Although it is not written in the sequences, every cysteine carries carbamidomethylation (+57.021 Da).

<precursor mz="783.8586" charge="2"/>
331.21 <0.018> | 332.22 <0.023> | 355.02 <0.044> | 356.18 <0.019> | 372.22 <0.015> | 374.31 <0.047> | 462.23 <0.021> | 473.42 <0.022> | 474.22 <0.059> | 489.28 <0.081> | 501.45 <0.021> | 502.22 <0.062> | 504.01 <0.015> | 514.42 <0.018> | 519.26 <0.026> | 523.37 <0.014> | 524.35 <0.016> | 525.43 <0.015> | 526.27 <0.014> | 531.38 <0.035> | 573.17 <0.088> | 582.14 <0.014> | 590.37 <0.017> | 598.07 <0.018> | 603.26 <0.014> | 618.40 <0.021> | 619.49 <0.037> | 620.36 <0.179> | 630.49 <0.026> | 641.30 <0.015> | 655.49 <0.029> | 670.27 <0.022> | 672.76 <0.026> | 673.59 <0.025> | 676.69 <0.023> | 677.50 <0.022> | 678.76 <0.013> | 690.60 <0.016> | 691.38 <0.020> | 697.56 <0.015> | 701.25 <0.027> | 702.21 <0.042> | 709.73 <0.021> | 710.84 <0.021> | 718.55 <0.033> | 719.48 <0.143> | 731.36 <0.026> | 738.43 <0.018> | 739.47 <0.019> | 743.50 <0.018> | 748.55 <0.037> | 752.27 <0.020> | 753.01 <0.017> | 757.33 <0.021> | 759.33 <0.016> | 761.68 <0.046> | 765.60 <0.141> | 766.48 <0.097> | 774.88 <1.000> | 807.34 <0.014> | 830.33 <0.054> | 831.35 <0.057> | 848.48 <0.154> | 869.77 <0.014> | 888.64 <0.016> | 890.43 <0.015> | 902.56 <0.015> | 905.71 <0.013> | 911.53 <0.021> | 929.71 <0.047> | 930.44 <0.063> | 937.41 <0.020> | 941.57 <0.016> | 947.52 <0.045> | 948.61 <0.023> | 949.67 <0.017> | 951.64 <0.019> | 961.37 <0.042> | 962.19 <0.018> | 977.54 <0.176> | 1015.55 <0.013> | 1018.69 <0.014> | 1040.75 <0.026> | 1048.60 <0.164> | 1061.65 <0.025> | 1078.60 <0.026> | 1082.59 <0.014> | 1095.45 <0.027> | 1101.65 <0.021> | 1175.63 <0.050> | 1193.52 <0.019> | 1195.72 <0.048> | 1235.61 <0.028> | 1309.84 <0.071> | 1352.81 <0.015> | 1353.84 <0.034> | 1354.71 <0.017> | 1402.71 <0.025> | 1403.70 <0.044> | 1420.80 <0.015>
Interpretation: QENFAEEVMN(deam)QVK
Reliability: very high
Formula: C66H103N17O25S
Monoisotopic mass: 1565.7032 Da
Error: -0.3 ppm
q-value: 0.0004
Protein match: Elongation factor Ts (tsf, P80700)
Location: 280-292
Residues the ladder does not order: Q1-E2, Q11-K13
Explained peaks: 374.31 y3 | 489.28 y4 | 501.45 b4-H2O | 502.22 b4-NH3 | 519.26 b4 | 620.36 y5 | 655.49 y11(2+) | 691.38 a6 | 719.48 y6 | 774.88 parent-H2O(2+) | 848.48 y7 or b7 | 930.44 b8-NH3 | 947.52 b8 | 948.61 b8+i | 977.54 y8 | 1048.60 y9 | 1078.60 b9 | 1175.63 b10-H2O | 1195.72 y10 | 1309.84 y11 | 1402.71 b12-H2O | 1403.70 b12-NH3

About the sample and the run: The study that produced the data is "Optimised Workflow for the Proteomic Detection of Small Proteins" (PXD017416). The biological material was derived from Bacillus subtilis subsp. subtilis str. 168. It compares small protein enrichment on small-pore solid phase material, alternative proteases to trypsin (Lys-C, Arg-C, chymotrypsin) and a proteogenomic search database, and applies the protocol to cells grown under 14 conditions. Sample details: strain: 168 trp+; material: cells; extract: trypsin digest; method: LTQ Orbitrap Elite, CID. Proteolysis: trypsin. Acquired with CID fragmentation. Low-resolution MS/MS; allow 0.5 m/z on fragment masses.